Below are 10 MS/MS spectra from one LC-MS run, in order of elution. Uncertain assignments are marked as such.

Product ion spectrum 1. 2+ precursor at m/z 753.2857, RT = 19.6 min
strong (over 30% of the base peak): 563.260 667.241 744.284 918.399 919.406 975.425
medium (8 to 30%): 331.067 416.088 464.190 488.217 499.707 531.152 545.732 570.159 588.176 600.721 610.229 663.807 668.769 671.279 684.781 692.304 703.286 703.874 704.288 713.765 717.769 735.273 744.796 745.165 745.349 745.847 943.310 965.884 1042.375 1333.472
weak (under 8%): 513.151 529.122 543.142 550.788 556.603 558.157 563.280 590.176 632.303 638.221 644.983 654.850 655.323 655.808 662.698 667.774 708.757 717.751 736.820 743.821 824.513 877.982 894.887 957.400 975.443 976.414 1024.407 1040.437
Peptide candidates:
  ATDY[Phospho]GPEEVC[Carbamidomethyl]ER, probability 0.99
Monoisotopic mass: 1504.5541 Da
Matched intensity: 53%
Assignments:
ion	m/z
y(3)	464.190
y(4)	563.260
y(5)	692.304
y(7)	918.399
y(8)	975.425
y(8)(2+)	488.217
y(10)	1333.472
y(10)(2+)	667.241
y(11)(2+)	717.769
b(4)	531.152
b(5)	588.176
b(8)	943.310
b(9)	1042.375
y(8)-H2O	957.400
y(9)-H2O(2+)	600.721
y(11)-H2O(2+)	708.757
b(5)-H2O	570.159
parent-H3PO4(2+)	704.288
parent-H2O(2+)	744.284
internal-DY[Phospho]G	416.088

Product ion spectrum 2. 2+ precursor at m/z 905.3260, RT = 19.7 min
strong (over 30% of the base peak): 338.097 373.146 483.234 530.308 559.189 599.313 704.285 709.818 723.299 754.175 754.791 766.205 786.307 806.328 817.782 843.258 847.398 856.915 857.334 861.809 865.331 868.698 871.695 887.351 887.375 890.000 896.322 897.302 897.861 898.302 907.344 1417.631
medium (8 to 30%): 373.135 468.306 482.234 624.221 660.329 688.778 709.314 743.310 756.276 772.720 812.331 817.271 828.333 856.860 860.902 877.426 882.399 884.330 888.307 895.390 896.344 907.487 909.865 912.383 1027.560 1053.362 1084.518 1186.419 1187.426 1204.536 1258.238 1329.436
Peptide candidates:
  SHSGIDC[Carbamidomethyl]SY[Phospho]VEC[Carbamidomethyl]C[Carbamidomethyl]R, probability 0.80
  SHSGIDC[Carbamidomethyl]S[Phospho]YVEC[Carbamidomethyl]C[Carbamidomethyl]R, probability 0.05
Positional isomers that this scan does not fully resolve.
Assignments (first sequence):
ion	m/z
y(4)	624.221
y(5)	723.299
y(7)	1053.362
y(13)(2+)	861.809
b(5)	482.234
b(10)	1186.419
parent-H2O(2+)	896.322
b(10) 13C	1187.426

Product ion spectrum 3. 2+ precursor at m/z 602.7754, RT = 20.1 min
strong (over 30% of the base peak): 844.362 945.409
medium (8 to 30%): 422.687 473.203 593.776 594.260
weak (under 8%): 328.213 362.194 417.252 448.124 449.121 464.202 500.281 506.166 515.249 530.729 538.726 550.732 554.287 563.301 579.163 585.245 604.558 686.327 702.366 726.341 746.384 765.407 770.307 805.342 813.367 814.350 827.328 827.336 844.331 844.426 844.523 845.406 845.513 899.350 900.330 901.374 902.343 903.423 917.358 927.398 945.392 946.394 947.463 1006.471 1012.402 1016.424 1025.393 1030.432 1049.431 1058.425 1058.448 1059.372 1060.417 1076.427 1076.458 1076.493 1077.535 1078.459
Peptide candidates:
  KMTPSY[Phospho]EIR, probability 0.95
Monoisotopic mass: 1203.5359 Da
Matched intensity: 57%
Assignments:
ion	m/z
y(3)	417.252
y(6)	844.362
y(6)(2+)	422.687
y(7)	945.409
y(7)(2+)	473.203
y(8)	1076.458
y(8)(2+)	538.726
b(7)	917.358
b(8)	1030.432
y(6)-NH3	827.336
y(7)-H2O	927.398
y(7)-H2O(2+)	464.202
y(8)-H2O	1058.448
b(6)-H2O	770.307
b(7)-H2O	899.350
b(7)-NH3	900.330
b(8)-H2O	1012.402
parent-H2O(2+)	593.776
parent-NH3(2+)	594.260

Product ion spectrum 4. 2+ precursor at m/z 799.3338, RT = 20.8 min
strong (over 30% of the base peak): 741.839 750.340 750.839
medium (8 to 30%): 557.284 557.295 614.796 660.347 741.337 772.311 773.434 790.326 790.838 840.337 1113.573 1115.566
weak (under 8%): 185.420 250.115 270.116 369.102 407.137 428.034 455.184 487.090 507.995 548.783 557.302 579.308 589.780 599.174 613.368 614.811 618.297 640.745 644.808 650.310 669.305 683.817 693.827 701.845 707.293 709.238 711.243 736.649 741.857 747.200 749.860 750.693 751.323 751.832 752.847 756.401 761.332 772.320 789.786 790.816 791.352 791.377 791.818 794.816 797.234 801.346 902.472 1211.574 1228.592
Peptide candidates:
  DSS[Phospho]DPNELYVNHK, probability 0.55
  DS[Phospho]SDPNELYVNHK, probability 0.35
Positional isomers that this scan does not fully resolve.
Assignments (first sequence):
ion	m/z
y(5)	660.347
y(6)	773.434
y(7)	902.472
y(9)	1113.573
y(9)(2+)	557.284
y(10)	1228.592
y(10)(2+)	614.796
y(6)-NH3	756.401
y(9)-NH3(2+)	548.783
y(10)-NH3	1211.574
b(8)-H3PO4	840.337
parent-H3PO4(2+)	750.340
parent-H2O(2+)	790.326
parent-NH3(2+)	790.816

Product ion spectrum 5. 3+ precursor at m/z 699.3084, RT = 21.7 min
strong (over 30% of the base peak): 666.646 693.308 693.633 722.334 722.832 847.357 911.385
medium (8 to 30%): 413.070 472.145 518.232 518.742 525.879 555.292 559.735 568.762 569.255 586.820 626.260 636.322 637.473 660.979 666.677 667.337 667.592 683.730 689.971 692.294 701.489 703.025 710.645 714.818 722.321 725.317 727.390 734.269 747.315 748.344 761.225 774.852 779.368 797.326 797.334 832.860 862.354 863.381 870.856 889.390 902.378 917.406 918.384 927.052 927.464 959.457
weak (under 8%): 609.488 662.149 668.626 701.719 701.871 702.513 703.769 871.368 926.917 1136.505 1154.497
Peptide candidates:
  SRIES[Phospho]PERTDVY[Phospho]VEQK, probability 0.60
  S[Phospho]RIESPERTDVY[Phospho]VEQK, probability 0.25
Positional isomers that this scan does not fully resolve.
Assignments (first sequence):
ion	m/z
y(11)(2+)	722.334
b(8)(2+)	518.232
b(9)	1136.505
b(9)(2+)	568.762
b(12)(2+)	797.326
b(14)(2+)	911.385
y(14)-NH3(2+)	918.384
b(5)-H3PO4	555.292
b(7)-NH3	862.354
b(12)-H3PO4(2+)	748.344
b(14)-H2O(2+)	902.378
parent-H3PO4(3+)	666.646
parent-H2O(3+)	693.308
parent-NH3(3+)	693.633
y(11)(2+) 13C	722.832

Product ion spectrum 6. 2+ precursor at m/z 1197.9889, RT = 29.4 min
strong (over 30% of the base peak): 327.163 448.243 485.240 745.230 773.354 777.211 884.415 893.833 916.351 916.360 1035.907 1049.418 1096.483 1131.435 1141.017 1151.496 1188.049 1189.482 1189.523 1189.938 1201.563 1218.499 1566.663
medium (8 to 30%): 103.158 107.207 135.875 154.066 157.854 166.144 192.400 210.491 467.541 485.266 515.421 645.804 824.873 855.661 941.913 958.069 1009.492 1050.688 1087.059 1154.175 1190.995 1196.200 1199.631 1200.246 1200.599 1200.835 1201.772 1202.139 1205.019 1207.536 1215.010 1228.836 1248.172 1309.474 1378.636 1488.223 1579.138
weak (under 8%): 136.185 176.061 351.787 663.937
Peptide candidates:
  TPQASTY[Phospho]SYETSDLC[Carbamidomethyl]YTAEK, probability 0.90
Monoisotopic mass: 2393.9611 Da
Matched intensity: 23%
Assignments:
ion	m/z
y(4)	448.243
y(7)	884.415
y(13)	1566.663
b(3)	327.163
b(5)	485.240
b(8)	916.351
b(11)	1309.474
parent-NH3(2+)	1189.482

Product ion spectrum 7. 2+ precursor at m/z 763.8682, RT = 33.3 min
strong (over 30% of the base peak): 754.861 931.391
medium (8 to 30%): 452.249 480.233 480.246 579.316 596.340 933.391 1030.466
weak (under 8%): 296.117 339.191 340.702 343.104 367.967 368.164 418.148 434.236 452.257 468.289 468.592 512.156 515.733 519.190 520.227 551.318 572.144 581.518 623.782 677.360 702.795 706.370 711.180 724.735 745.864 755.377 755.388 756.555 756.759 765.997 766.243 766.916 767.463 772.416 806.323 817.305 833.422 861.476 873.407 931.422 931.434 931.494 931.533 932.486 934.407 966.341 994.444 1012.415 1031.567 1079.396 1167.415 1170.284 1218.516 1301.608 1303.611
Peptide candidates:
  QPSALVPSVTEY[Phospho]R, probability 0.45
  QPSALVPS[Phospho]VTEYR, probability 0.25
  QPSALVPSVT[Phospho]EYR, probability 0.20
Positional isomers that this scan does not fully resolve.
Assignments (first sequence):
ion	m/z
y(2)	418.148
y(7)	931.391
y(8)	1030.466
y(8)(2+)	515.733
y(11)	1301.608
b(6)	596.340
y(6)-NH3	817.305
b(5)-NH3	480.246
b(6)-NH3	579.316
b(9)-H2O	861.476
parent-H2O(2+)	754.861

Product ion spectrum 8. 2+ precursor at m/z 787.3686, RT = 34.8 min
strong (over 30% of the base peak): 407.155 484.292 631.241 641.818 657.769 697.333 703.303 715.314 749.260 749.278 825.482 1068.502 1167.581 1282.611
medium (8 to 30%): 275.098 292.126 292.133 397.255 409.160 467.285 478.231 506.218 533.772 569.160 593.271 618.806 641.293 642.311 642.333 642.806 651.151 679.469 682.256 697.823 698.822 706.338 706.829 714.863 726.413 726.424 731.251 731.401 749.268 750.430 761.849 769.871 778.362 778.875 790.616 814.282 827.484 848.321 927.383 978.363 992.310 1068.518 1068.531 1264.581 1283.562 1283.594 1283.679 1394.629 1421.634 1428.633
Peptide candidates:
  YQDVY[Phospho]VELSHIK, probability 0.99
Monoisotopic mass: 1572.7225 Da
Matched intensity: 45%
Assignments:
ion	m/z
y(3)	397.255
y(4)	484.292
y(6)	726.413
y(7)	825.482
y(8)	1068.518
y(9)	1167.581
y(10)	1282.611
y(10)(2+)	641.818
b(2)	292.133
b(3)	407.155
b(4)	506.218
b(5)	749.260
b(6)	848.321
b(10)(2+)	657.769
y(10)-H2O	1264.581
y(11)-NH3(2+)	697.333
b(2)-NH3	275.098
b(5)-H2O	731.251
a(4)	478.231
parent-H2O(2+)	778.362

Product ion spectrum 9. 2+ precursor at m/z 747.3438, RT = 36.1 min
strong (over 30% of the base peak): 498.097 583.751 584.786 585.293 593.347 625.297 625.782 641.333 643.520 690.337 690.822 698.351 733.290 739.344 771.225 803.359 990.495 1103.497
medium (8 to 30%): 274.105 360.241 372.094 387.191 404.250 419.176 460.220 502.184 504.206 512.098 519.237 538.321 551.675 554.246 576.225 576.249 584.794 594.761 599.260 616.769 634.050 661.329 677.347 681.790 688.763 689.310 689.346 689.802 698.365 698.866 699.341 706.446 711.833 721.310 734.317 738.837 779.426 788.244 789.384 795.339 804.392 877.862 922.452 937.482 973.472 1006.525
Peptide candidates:
  NLYS[Phospho]DDIPHALR, probability 0.99
Monoisotopic mass: 1492.6712 Da
Matched intensity: 24%
Assignments:
ion	m/z
y(5)	593.347
y(6)	706.446
y(9)	1103.497
b(6)	788.244
y(10)-H3PO4(2+)	584.794
y(11)-H3PO4(2+)	641.333
b(4)-H3PO4	460.220
b(6)-NH3	771.225
b(7)-H3PO4	803.359
b(9)-H3PO4(2+)	519.237
parent-H3PO4(2+)	698.351
parent-NH3(2+)	738.837
parent-NH3(2+) 13C	739.344

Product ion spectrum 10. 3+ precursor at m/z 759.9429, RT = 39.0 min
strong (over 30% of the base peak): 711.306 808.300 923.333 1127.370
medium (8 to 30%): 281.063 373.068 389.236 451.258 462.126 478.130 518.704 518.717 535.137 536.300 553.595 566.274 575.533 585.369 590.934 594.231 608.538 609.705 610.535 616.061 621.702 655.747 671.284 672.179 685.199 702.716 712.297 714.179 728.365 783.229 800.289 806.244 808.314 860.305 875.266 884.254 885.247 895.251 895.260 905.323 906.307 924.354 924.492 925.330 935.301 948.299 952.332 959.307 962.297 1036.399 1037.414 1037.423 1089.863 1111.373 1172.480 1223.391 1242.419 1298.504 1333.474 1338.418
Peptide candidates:
  SAAEM[Oxidation]Y[Phospho]GSSFDLDY[Phospho]DFQR, probability 0.80
  S[Phospho]AAEM[Oxidation]YGSSFDLDY[Phospho]DFQR, probability 0.05
Positional isomers that this scan does not fully resolve.
Assignments (first sequence):
ion	m/z
y(5)	808.300
y(6)	923.333
y(7)	1036.399
y(7)(2+)	518.704
y(9)	1298.504
b(7)	806.244
b(10)	1127.370
b(11)	1242.419
y(6)-H2O	905.323
y(6)-NH3	906.307
b(8)-H2O	875.266
b(9)-H2O	962.297

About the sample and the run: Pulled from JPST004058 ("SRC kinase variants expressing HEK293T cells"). Sample source (organism): Homo sapiens. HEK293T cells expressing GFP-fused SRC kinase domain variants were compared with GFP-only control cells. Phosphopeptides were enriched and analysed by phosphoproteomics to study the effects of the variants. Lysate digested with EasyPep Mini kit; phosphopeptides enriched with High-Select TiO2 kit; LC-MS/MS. Conditions of this sample: strain: HEK293T; material: cell lysate; extract: TiO2 phosphopeptide enrichment. The enzyme used for digestion was trypsin.